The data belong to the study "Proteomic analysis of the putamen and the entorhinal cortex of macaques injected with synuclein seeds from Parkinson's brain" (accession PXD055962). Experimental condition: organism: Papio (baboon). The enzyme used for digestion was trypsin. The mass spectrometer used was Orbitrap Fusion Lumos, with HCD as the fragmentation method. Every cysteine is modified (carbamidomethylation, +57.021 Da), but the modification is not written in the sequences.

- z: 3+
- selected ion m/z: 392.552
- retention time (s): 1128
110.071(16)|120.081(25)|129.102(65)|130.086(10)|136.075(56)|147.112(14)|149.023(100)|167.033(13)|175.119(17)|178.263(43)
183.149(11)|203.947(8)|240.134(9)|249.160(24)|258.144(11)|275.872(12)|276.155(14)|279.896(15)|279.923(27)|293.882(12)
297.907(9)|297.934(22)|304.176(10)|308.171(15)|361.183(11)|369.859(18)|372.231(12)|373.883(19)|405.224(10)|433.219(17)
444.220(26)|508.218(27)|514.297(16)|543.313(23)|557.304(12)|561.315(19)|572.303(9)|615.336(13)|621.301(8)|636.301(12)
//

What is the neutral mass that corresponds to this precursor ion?
Using (m/z − 1.00728) × 3, the mass is 1174.634 Da.

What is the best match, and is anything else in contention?
RFEKPIEEK
How sure: 99%
Other contenders: -

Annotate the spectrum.
129.102 → y1-H2O+
120.081 → F immonium
561.315 → b4+
433.219 → b3+
308.171 → y5++
147.112 → y1+
276.155 → y2+
615.336 → y5+
258.144 → y2-H2O+
405.224 → a3+
304.176 → b2+
130.086 → y1-NH3+

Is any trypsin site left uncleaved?
1 altogether: after R1.

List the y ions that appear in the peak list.
y1, y2 and y5.

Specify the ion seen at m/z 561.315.
What appears at m/z 561.315 is b4+, namely the first 4 residues (RFEK), charge 1+.